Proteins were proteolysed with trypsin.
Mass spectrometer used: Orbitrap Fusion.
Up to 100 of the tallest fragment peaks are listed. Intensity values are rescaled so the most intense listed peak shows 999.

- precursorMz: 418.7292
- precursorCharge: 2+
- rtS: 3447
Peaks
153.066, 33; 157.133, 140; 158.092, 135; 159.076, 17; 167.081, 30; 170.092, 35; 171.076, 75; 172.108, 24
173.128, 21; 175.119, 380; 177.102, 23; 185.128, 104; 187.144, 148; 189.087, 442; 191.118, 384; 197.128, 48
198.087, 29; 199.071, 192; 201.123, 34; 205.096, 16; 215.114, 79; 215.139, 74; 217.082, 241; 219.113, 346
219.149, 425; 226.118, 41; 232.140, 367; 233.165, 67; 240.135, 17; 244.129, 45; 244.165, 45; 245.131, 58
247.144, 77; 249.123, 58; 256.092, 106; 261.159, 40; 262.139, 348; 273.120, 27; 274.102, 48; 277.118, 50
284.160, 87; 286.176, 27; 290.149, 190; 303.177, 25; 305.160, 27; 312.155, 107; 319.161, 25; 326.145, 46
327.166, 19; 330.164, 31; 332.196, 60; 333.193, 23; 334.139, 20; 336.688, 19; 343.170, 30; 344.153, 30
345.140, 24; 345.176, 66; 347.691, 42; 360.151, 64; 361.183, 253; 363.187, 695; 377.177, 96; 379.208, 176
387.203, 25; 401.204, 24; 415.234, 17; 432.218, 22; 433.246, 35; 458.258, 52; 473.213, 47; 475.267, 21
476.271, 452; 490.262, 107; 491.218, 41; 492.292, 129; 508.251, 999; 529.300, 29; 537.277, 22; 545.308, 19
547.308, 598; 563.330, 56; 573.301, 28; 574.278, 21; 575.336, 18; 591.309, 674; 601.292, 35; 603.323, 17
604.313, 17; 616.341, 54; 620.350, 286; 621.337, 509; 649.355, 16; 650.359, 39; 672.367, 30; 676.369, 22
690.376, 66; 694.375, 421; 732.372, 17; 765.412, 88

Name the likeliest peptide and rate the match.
{"AAFAITDK": 0.99}

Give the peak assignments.
y2-18 244.129; y2 262.139; internal AIT 286.176; b3 290.149; internal ITD-18 312.155; internal ITD 330.164; internal FAI 332.196; a4 333.193; y3-18 345.176; y6(2+) 347.691; b4 361.183; y3 363.187; internal AITD 401.204; internal FAIT 433.246; y4-18 458.258; y4 476.271; y5-18 529.300; y5 547.308; y6-18 676.369; y6 694.375; y7 765.412

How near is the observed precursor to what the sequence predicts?
The theoretical value, m/z 418.7293, yields a relative error of -0.1 ppm.

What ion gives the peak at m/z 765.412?
m/z 765.412 is y7: the last 7 residues (AFAITDK), charge 1+.

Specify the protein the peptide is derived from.
Polyribonucleotide nucleotidyltransferase (pnp, Q5LN23, Ruegeria pomeroyi), residues 261 to 268.